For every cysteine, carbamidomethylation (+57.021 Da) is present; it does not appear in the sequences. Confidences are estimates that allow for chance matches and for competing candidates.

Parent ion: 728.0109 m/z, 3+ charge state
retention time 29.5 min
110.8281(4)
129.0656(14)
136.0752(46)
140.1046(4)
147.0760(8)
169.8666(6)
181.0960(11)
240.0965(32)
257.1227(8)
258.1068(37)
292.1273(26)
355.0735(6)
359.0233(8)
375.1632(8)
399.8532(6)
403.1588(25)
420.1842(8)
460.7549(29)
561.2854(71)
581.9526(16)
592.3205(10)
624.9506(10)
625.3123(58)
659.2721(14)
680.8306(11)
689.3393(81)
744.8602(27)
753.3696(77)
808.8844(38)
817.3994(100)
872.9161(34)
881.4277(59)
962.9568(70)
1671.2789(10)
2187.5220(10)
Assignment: EQYQQQQQWGSRGGFAGRA
P(correct): 90%
Modifications: none | Formula: C93H136N32O30 | Calculated mass: 2181.0100 Da | Error: +0.4 ppm | Explained intensity: 85% | Protein match: Heterogeneous nuclear ribonucleoprotein D0 (HNRNPD, Q14103) | Position in protein: 261-279 | Protein's organism: Homo sapiens | Neutral mass: 2181.011 Da | Order taken from the database: E1-Q2, W9-A19
Peak identities:
110.8281(4) [unknown]
129.0656(14) [int(AG)]
136.0752(46) [Imm-Y]
140.1046(4) [unknown]
147.0760(8) [unknown]
169.8666(6) [unknown]
181.0960(11) [unknown]
240.0965(32) [b2-H2O]
257.1227(8) [int(QQ)]
258.1068(37) [b2]
292.1273(26) [int(QY)]
355.0735(6) [unknown]
359.0233(8) [unknown]
375.1632(8) [unknown]
399.8532(6) [unknown]
403.1588(25) [b3-H2O]
420.1842(8) [int(QYQ)]
460.7549(29) [unknown]
561.2854(71) [y11++]
581.9526(16) [unknown]
592.3205(10) [unknown]
624.9506(10) [unknown]
625.3123(58) [y12++]
659.2721(14) [b5-H2O]
680.8306(11) [y13-NH3++]
689.3393(81) [y13++]
744.8602(27) [y14-NH3++]
753.3696(77) [y14++]
808.8844(38) [y15-NH3++]
817.3994(100) [y15++]
872.9161(34) [y16-NH3++]
881.4277(59) [y16++]
962.9568(70) [y17++]
1671.2789(10) [unknown]
2187.5220(10) [unknown]

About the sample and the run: Sample source (organism): Homo sapiens. Peptides were fragmented with HCD.